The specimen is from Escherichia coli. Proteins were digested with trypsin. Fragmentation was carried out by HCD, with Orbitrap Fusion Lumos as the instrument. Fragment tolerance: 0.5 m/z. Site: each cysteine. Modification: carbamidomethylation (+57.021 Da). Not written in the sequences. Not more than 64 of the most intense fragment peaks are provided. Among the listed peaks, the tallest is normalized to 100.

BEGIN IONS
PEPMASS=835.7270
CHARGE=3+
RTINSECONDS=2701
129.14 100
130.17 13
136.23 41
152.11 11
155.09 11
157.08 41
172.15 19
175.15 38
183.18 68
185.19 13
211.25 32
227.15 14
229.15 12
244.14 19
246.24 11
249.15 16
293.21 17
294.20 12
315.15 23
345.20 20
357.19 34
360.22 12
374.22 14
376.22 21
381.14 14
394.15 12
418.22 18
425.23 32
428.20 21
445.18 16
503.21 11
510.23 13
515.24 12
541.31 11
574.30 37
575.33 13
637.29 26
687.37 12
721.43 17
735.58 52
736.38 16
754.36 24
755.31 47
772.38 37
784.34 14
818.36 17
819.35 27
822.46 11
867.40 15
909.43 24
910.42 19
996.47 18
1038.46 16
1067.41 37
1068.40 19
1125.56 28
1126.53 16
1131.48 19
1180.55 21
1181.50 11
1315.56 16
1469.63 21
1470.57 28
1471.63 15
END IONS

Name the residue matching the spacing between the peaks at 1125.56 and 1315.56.
The gap is 190.00, which matches tryptophan (W) with oxidation to kynurenine, residue mass 190.07.

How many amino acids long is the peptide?
It contains 22 residues.

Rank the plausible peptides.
{"GVEPIYETM(+15.99)PGW(+3.99)SESTFGVKDR": "fairly confident"}

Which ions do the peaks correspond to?
129.14	a2
136.23	Imm-Y
157.08	b2
175.15	y1
418.22	y3
574.30	y5
575.33	y5 13C
721.43	y6
735.58	y13 2+
822.46	y7
909.43	y8
996.47	y17-H2O 2+
1038.46	y9
1125.56	y10
1126.53	y10 13C
1315.56	y11
1469.63	y13

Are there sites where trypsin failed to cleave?
Yes; the enzyme missed 1, after K20.